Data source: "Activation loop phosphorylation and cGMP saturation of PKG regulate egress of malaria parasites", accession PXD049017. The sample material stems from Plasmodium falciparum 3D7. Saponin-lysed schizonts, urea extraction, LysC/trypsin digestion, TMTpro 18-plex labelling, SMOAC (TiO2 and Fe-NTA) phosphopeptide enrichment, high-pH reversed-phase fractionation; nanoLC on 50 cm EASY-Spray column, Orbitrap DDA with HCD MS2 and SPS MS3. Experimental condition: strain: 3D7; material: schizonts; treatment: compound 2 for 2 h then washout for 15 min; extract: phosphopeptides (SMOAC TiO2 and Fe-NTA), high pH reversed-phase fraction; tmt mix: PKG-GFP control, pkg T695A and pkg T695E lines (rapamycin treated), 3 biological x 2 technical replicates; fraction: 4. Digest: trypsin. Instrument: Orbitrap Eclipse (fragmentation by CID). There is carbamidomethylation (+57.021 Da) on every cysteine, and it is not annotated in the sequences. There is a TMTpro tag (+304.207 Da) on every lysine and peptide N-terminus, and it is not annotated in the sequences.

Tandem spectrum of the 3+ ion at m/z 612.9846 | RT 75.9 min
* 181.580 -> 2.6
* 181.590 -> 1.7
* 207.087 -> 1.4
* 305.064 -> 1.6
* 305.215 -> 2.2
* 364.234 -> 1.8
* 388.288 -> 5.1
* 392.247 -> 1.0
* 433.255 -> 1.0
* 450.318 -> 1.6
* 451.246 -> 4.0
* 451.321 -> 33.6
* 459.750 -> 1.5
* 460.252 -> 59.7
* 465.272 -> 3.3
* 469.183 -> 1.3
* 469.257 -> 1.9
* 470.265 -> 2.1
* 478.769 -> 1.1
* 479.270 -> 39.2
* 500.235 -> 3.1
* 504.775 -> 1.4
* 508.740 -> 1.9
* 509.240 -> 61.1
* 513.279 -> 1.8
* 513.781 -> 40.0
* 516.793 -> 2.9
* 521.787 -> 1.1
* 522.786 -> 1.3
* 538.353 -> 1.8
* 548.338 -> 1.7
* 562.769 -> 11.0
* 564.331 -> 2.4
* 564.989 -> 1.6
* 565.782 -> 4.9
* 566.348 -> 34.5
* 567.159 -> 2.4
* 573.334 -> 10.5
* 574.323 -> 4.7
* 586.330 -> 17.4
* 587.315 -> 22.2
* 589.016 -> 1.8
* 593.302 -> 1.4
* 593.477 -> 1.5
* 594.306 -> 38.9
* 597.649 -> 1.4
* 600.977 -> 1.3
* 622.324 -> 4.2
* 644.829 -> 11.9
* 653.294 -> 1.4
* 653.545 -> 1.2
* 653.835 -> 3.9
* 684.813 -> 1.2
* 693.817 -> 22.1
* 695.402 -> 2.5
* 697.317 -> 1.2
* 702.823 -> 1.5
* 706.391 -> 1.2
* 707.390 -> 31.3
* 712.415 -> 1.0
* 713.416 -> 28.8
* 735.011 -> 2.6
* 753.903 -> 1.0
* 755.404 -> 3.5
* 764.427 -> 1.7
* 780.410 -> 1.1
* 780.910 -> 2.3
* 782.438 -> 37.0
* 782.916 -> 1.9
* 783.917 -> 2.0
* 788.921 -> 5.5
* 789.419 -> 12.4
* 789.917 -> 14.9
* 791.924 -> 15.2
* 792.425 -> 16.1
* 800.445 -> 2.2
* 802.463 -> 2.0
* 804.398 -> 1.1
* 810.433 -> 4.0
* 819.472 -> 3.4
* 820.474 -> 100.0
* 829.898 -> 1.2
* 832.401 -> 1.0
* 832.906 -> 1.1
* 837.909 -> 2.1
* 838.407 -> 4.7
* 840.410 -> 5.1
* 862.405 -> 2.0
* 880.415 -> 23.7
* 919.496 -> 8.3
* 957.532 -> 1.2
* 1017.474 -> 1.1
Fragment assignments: y1 at 451.321, y2 at 566.348, y3 at 713.416, y4 at 880.415, y5 at 1017.474, y5 2+ at 509.240, y6 2+ at 565.782, y7 2+ at 622.324, b1 at 392.247, b3 at 594.306, b4 at 707.390, b5 at 820.474, b6 at 957.532, b7 2+ at 562.769, b9 2+ at 693.817, y2-H2O at 548.338, y3-H2O at 695.402, y4-H3PO4 at 782.438, y4-H2O at 862.405, y5-H3PO4 at 919.496, y5-H3PO4 2+ at 460.252, y5-H2O 2+ at 500.235, y6-H3PO4 2+ at 516.793, y7-H3PO4 2+ at 573.334, b5-H2O at 802.463, b6-H2O 2+ at 470.265, b7-H3PO4 2+ at 513.781, b8-H3PO4 2+ at 587.315, b9-H3PO4 2+ at 644.829, b9-H2O 2+ at 684.813, int(HS(+79.97)) at 305.064, int(LIH) at 364.234, int(HS(+79.97)FD) at 567.159, intact tag at 305.215
Best hit: SSDLIHS(+79.97)FDK, 99%
Mods: phosphorylation on S7 | Molecular formula: C66[13C]14H128N15[15N]4O27P | Theoretical neutral mass: 1835.9316 Da | Protein: C2 domain-containing protein (PF3D7_1243900, Q8I4Z1) | Protein's organism: Plasmodium falciparum | Precursor neutral mass: 1835.932 Da